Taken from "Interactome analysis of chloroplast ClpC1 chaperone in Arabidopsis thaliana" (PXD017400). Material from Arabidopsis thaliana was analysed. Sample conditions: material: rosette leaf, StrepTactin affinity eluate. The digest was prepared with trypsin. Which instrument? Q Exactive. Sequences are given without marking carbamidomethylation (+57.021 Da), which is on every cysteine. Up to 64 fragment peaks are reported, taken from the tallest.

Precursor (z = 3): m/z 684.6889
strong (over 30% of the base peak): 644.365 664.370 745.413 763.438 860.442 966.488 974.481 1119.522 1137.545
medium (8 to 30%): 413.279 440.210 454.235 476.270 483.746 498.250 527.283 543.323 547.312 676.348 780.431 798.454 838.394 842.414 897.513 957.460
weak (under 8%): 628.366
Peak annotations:
| m/z | ion |
|---|---|
| 476.270 | y_4 |
| 547.312 | y_5 |
| 644.365 | y_6 |
| 745.413 | y_7 |
| 860.442 | y_8 |
| 974.481 | y_9 |
| 1137.545 | y_10 |
| 413.279 | b_4 |
| 628.366 | b_6 |
| 957.460 | y_9-NH3 |
| 897.513 | b_9-H2O |
Putative IDs:
* VTIVQSSTVYNDTPATIDK	0.80
* VTIVQSSTVYNDTPATLDK	0.15
The sequence fits with Ile and with Leu.
Neutral mass: 2051.045 Da